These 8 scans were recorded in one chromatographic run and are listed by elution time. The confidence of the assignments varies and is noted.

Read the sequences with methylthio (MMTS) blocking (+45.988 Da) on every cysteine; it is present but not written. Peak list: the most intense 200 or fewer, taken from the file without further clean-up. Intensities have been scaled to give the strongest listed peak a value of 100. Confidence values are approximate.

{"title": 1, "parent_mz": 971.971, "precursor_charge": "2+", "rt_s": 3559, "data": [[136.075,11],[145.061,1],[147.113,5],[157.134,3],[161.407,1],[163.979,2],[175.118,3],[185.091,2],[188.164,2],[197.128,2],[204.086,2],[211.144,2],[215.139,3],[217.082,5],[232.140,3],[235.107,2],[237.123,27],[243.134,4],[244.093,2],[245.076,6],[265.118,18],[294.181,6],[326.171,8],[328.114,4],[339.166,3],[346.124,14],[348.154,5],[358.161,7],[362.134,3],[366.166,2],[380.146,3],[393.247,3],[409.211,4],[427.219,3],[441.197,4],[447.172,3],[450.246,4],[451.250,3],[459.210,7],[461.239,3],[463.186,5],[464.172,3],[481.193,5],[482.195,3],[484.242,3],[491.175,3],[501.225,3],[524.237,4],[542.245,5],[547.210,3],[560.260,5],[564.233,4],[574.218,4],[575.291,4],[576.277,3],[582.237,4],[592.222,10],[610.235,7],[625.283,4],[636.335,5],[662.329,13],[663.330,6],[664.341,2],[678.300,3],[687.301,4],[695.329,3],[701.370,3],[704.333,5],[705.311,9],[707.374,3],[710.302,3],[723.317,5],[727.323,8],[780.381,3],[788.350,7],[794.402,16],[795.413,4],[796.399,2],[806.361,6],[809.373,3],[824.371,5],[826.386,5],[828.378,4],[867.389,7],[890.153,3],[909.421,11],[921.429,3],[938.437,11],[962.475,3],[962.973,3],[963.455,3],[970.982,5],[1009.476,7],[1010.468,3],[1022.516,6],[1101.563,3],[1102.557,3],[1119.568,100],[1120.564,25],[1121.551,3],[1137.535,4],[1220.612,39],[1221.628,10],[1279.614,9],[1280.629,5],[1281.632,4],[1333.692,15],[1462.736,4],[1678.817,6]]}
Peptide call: TYTDELTPLDSANEVFK
Reliability: 99%
Modifications: none
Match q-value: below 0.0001
Ion assignments: [(147.113, "y1 +K"), (294.181, "y2 +F"), (393.247, "y3 +V"), (636.335, "y5 +NE"), (707.374, "y6 +A"), (794.402, "y7 +S"), (909.421, "y8 +D"), (1022.516, "y9 +L"), (1119.568, "y10 +P"), (1220.612, "y11 +T"), (1333.692, "y12 +L"), (1462.736, "y13 +E"), (1678.817, "y15 +TD"), (265.118, "b2 +TY"), (366.166, "b3 +T"), (481.193, "b4 +D"), (610.235, "b5 +E"), (723.317, "b6 +L"), (824.371, "b7 +T"), (921.429, "b8 +P"), (1101.563, "y10-H2O"), (780.381, "y14-H2O(2+)"), (348.154, "b3-H2O"), (463.186, "b4-H2O"), (592.222, "b5-H2O"), (705.311, "b6-H2O"), (806.361, "b7-H2O"), (237.123, "a2"), (582.237, "a5"), (963.455, "parent-NH3(2+)"), (197.128, "int LT-H2O"), (211.144, "int PL"), (215.139, "int LT"), (217.082, "int TD"), (243.134, "int EL"), (244.093, "int NE"), (245.076, "int DE"), (326.171, "int PLD"), (328.114, "int TDE-H2O"), (346.124, "int TDE"), (358.161, "int DEL"), (362.134, "int YTD-H2O"), (380.146, "int YTD"), (427.219, "int TPLD"), (459.210, "int TDEL"), (484.242, "int PLDSA"), (136.075, "Y immonium"), (482.195, "b4 M+1"), (1102.557, "y10-H2O M+1"), (1120.564, "y10 M+1")]

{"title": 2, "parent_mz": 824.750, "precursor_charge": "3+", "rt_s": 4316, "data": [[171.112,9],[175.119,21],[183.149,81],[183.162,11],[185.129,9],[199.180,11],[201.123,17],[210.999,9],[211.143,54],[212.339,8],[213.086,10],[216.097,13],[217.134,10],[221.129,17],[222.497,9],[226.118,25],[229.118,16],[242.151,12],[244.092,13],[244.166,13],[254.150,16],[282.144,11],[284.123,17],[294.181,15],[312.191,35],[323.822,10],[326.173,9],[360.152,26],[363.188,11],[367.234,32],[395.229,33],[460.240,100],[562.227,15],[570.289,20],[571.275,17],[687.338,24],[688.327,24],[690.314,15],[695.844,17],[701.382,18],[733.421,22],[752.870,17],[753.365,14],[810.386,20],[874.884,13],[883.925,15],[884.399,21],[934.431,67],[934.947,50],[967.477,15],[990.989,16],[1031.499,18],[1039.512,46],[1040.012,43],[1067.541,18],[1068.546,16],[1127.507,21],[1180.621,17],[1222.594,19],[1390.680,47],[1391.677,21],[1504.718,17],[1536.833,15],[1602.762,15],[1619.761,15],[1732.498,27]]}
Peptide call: (-17.03)-QGLLPLTFDNPADYDKIQPTDK
Reliability: 99%
Modifications: cyclisation to pyroglutamate on the N-terminus
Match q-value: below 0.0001
Ion assignments: [(363.188, "y3 +TDK"), (460.240, "y4 +P"), (701.382, "y6 +IQ"), (1222.594, "y10"), (1390.680, "y12 +PA"), (695.844, "y12(2+)"), (1504.718, "y13 +N"), (752.870, "y13(2+)"), (1619.761, "y14 +D"), (810.386, "y14(2+)"), (883.925, "y15(2+) +F"), (934.431, "y16(2+) +T"), (990.989, "y17(2+) +L"), (1039.512, "y18(2+) +P"), (282.144, "b3 +(-17.03)-QGL"), (395.229, "b4 +L"), (570.289, "y5-H2O"), (571.275, "y5-NH3"), (687.338, "y12-NH3(2+)"), (254.150, "a3"), (367.234, "a4"), (171.112, "int GL"), (183.149, "int LP-CO"), (211.143, "int LP"), (226.118, "int QP"), (242.151, "int IQ"), (284.123, "int PAD"), (294.181, "int PLT-H2O"), (312.191, "int PLT"), (688.327, "int PLTFDN"), (753.365, "y13(2+) M+1"), (1040.012, "y18(2+) M+1"), (1391.677, "y12 M+1")]

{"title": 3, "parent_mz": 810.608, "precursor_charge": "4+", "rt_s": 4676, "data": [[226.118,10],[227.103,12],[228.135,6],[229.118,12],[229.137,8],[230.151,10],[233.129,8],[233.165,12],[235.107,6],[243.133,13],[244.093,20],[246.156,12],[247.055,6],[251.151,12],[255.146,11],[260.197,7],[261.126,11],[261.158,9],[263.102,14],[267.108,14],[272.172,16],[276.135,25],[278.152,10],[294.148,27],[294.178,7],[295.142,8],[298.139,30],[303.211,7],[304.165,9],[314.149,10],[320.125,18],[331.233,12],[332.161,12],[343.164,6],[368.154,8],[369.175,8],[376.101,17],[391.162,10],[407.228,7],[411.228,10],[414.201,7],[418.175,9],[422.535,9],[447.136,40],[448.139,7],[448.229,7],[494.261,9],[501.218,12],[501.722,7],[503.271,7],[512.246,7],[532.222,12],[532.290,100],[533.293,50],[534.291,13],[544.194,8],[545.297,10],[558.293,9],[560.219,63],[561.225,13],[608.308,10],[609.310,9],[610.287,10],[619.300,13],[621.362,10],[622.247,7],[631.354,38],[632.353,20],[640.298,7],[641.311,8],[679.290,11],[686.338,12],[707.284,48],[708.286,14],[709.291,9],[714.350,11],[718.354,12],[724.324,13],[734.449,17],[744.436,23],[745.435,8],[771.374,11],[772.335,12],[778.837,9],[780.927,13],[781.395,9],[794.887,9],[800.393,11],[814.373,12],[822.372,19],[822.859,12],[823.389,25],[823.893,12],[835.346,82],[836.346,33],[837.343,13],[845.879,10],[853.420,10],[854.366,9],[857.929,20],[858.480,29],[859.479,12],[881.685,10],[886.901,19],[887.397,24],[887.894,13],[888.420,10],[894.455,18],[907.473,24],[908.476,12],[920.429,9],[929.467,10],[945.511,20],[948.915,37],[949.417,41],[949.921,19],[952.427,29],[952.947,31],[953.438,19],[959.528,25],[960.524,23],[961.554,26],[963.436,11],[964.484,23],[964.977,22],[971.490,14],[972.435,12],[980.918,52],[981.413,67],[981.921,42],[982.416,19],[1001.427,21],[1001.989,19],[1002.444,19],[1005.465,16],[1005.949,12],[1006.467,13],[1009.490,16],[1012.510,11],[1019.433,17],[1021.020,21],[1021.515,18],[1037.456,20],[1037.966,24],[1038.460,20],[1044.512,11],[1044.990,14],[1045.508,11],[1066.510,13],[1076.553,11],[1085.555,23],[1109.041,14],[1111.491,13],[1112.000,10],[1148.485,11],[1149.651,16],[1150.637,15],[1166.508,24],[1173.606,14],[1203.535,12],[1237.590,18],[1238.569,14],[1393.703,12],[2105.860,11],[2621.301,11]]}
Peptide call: CPEALFQPSFLGMESCGIHETVYNSIM(+15.99)K
Reliability: 99%
Modifications: oxidation on M27
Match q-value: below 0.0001
Ion assignments: [(294.148, "y2 +M(+15.99)K"), (407.228, "y3 +I"), (494.261, "y4 +S"), (608.308, "y5 +N"), (771.374, "y6 +Y"), (971.490, "y8 +TV"), (1237.590, "y10 +HE"), (619.300, "y10(2+)"), (778.837, "y13(2+) +CGI"), (822.372, "y14(2+) +S"), (886.901, "y15(2+) +E"), (980.918, "y17(2+) +GM"), (1037.456, "y18(2+) +L"), (247.055, "b2 +CP"), (376.101, "b3 +E"), (447.136, "b4 +A"), (560.219, "b5 +L"), (707.284, "b6 +F"), (835.346, "b7 +Q"), (1019.433, "b9 +PS"), (1166.508, "b10 +F"), (230.151, "y2-CH4SO"), (276.135, "y2-H2O"), (853.420, "y7-NH3"), (610.287, "y10-H2O(2+)"), (948.915, "y17-CH4SO(2+)"), (1005.465, "y18-CH4SO(2+)"), (1001.427, "b9-H2O"), (1148.485, "b10-H2O"), (679.290, "a6"), (298.139, "int PEA"), (314.149, "int PSF-H2O"), (332.161, "int PSF"), (368.154, "int HET"), (411.228, "int PEAL"), (558.293, "int PEALF"), (448.139, "b4 M+1"), (561.225, "b5 M+1"), (708.286, "b6 M+1"), (709.291, "b6 M+2"), (836.346, "b7 M+1"), (837.343, "b7 M+2"), (887.397, "y15(2+) M+1"), (887.894, "y15(2+) M+2"), (949.417, "y17-CH4SO(2+) M+1"), (949.921, "y17-CH4SO(2+) M+2"), (981.413, "y17(2+) M+1"), (981.921, "y17(2+) M+2"), (982.416, "y17(2+) M+3"), (1037.966, "y18(2+) M+1"), (1038.460, "y18(2+) M+2")]

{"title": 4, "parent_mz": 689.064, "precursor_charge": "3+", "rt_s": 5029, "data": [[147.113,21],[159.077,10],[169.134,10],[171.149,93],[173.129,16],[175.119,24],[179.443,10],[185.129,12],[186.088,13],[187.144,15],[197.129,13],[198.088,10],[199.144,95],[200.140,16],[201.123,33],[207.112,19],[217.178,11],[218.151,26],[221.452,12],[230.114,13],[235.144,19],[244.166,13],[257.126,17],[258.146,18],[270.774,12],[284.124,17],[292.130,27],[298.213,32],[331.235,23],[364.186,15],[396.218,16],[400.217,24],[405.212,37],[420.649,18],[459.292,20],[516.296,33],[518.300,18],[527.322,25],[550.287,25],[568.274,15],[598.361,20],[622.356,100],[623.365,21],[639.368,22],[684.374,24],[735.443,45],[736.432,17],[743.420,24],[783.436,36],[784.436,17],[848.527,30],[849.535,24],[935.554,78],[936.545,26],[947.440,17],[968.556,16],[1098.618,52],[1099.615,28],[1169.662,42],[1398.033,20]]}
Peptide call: VVVTGAAGQIAYSLIYQIAK
Reliability: 99%
Modifications: none
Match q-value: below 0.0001
Ion assignments: [(147.113, "y1 +K"), (218.151, "y2 +A"), (331.235, "y3 +I"), (459.292, "y4 +Q"), (622.356, "y5 +Y"), (735.443, "y6 +I"), (848.527, "y7 +L"), (935.554, "y8 +S"), (1098.618, "y9 +Y"), (1169.662, "y10 +A"), (199.144, "b2 +VV"), (298.213, "b3 +V"), (527.322, "b6 +TGA"), (598.361, "b7 +A"), (783.436, "b9 +GQ"), (200.140, "y2-H2O"), (201.123, "y2-NH3"), (171.149, "a2"), (159.077, "int TG"), (185.129, "int IA"), (186.088, "int GQ"), (230.114, "int TGA"), (257.126, "int AGQ"), (258.146, "int VTG"), (292.130, "int YQ"), (364.186, "int YSL"), (405.212, "int IYQ"), (518.300, "int LIYQ"), (784.436, "b9 M+1"), (849.535, "y7 M+1"), (1099.615, "y9 M+1")]

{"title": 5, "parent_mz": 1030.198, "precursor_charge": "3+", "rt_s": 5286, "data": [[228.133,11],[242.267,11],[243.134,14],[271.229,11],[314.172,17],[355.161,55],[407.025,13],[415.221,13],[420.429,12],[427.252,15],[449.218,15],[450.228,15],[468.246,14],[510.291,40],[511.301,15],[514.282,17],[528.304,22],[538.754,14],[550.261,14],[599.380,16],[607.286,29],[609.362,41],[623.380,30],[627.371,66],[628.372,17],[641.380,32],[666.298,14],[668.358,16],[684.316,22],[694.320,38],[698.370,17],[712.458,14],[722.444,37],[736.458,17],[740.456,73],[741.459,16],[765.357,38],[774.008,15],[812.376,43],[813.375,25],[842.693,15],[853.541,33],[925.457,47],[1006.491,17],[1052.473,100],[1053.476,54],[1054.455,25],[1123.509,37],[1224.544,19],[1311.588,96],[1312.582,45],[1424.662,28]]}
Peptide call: VTLAELIIPAADLSEQISTAGTEASGTGNMK
Reliability: 90%
Modifications: none
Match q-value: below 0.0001
Ion assignments: [(449.218, "y4"), (550.261, "y5 +T"), (607.286, "y6 +G"), (694.320, "y7 +S"), (765.357, "y8 +A"), (1052.473, "y11 +GTE"), (1123.509, "y12 +A"), (1224.544, "y13 +T"), (1311.588, "y14 +S"), (1424.662, "y15 +I"), (514.282, "b5"), (627.371, "b6 +L"), (740.456, "b7 +I"), (853.541, "b8 +I"), (609.362, "b6-H2O"), (722.444, "b7-H2O"), (599.380, "a6"), (712.458, "a7"), (243.134, "int EL"), (314.172, "int LAE"), (355.161, "int PAAD"), (415.221, "int TLAE"), (468.246, "int PAADL"), (628.372, "b6 M+1"), (741.459, "b7 M+1"), (1053.476, "y11 M+1"), (1312.582, "y14 M+1")]

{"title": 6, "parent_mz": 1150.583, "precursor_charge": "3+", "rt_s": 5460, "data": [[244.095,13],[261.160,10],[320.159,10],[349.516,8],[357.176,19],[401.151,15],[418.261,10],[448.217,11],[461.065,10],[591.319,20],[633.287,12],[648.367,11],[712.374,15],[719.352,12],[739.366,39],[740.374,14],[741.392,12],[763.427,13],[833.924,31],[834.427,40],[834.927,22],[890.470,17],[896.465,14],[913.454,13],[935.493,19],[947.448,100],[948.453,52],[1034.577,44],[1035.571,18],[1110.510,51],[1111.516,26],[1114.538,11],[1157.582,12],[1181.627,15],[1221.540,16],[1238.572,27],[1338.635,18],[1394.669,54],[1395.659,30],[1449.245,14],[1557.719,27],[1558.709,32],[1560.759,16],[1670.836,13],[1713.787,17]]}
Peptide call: AAIRDPDPVVFLENELLYGVQYPMGDEALSK
Reliability: 90%
Modifications: none
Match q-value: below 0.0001
Ion assignments: [(418.261, "y4"), (719.352, "y7 +GDE"), (947.448, "y9 +PM"), (1110.510, "y10 +Y"), (1238.572, "y11 +Q"), (1394.669, "y13 +GV"), (1557.719, "y14 +Y"), (1670.836, "y15 +L"), (739.366, "b7"), (935.493, "b9 +PV"), (1034.577, "b10 +V"), (1181.627, "b11 +F"), (591.319, "b11(2+)"), (712.374, "b13(2+) +LE"), (833.924, "b15(2+) +NE"), (890.470, "b16(2+) +L"), (1221.540, "y11-NH3"), (261.160, "int FL"), (320.159, "int YGV"), (357.176, "int LEN"), (401.151, "int PMGD"), (448.217, "int YGVQ"), (740.374, "b7 M+1"), (834.427, "b15(2+) M+1"), (834.927, "b15(2+) M+2"), (948.453, "y9 M+1"), (1111.516, "y10 M+1"), (1558.709, "y14 M+1")]

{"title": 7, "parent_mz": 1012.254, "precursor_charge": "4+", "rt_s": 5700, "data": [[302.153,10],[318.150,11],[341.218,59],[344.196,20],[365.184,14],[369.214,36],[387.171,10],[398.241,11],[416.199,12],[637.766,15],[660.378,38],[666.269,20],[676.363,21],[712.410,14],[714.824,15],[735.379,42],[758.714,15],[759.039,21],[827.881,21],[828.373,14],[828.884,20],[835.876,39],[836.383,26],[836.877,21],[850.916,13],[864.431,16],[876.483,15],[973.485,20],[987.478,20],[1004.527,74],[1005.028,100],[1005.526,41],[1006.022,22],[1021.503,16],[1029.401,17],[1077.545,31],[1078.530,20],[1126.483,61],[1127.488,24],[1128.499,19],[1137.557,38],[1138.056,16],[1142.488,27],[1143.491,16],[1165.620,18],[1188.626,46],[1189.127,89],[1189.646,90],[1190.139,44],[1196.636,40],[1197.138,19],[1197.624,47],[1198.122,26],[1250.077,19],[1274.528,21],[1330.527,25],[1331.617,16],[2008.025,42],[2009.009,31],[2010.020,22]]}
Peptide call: HLDNM(+15.99)SDEAIMGLNLPTGIPFVYELDENLKPVVSMK
Reliability: 35%
Runners-up: HLDNMSDEAIM(+15.99)GLNLPTGIPFVYELDENLKPVVSMK (confidence 25%); something else (confidence 40%)
Ion assignments for the leading candidate: [(365.184, "y3 +SMK"), (660.378, "y6 +PVV"), (2008.025, "y17"), (1004.527, "y17(2+)"), (1188.626, "y21(2+)"), (1029.401, "b9"), (1142.488, "b10 +I"), (1330.527, "b12 +MG"), (835.876, "b15(2+) +LNL"), (302.153, "int IMG"), (318.150, "int VSM"), (341.218, "int LNL"), (344.196, "int PFV"), (369.214, "int LPTG"), (398.241, "int GLNL"), (836.383, "b15(2+) M+1"), (836.877, "b15(2+) M+2"), (1005.028, "y17(2+) M+1"), (1005.526, "y17(2+) M+2"), (1006.022, "y17(2+) M+3"), (1143.491, "b10 M+1"), (1189.127, "y21(2+) M+1")]

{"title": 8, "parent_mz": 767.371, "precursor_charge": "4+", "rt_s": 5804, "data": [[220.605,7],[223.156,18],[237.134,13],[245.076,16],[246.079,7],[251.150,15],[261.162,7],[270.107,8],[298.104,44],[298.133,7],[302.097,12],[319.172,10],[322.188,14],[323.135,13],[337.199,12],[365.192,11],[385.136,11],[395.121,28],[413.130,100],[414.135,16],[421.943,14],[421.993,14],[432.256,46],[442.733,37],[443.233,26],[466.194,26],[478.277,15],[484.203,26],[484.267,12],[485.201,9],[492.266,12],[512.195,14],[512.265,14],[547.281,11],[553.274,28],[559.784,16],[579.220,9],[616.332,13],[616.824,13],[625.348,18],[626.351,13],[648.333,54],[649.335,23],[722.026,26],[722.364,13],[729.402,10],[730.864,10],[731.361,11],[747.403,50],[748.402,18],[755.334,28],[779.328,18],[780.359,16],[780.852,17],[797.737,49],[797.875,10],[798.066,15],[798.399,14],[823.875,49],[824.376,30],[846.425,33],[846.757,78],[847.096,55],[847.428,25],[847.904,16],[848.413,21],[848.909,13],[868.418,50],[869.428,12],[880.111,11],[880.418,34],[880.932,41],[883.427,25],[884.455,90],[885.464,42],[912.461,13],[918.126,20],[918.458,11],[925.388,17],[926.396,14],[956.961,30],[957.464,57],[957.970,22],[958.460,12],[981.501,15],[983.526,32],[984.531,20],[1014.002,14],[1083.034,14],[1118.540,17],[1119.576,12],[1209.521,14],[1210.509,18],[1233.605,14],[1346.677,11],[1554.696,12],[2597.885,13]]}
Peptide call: EGEDVFGVAHIFASFNDTFVHVTDLSGR
Reliability: 99%
Modifications: none
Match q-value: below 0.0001
Ion assignments: [(319.172, "y3 +SGR"), (432.256, "y4 +L"), (547.281, "y5 +D"), (648.333, "y6 +T"), (747.403, "y7 +V"), (884.455, "y8 +H"), (442.733, "y8(2+)"), (983.526, "y9 +V"), (492.266, "y9(2+)"), (616.332, "y11(2+) +TF"), (1346.677, "y12 +D"), (730.864, "y13(2+) +N"), (847.904, "y15(2+) +SF"), (883.427, "y16(2+) +A"), (956.961, "y17(2+) +F"), (846.425, "y23(3+)"), (365.192, "y7-H2O(2+)"), (298.104, "b3-H2O"), (413.130, "b4-H2O"), (512.195, "b5-H2O"), (302.097, "int GED"), (322.188, "int AHI"), (414.135, "b4-H2O M+1"), (443.233, "y8(2+) M+1"), (649.335, "y6 M+1"), (731.361, "y13(2+) M+1"), (748.402, "y7 M+1"), (846.757, "y23(3+) M+1"), (847.096, "y23(3+) M+2"), (847.428, "y23(3+) M+3"), (848.413, "y15(2+) M+1"), (848.909, "y15(2+) M+2"), (885.464, "y8 M+1"), (957.464, "y17(2+) M+1"), (957.970, "y17(2+) M+2"), (984.531, "y9 M+1")]

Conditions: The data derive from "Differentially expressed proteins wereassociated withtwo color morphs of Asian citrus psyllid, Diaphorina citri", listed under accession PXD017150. Origin (species): Diaphorina citri. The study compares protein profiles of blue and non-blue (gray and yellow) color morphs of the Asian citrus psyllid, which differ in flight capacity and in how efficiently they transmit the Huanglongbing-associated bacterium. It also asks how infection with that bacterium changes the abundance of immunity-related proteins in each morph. Protease used: trypsin. The data come from Q Exactive.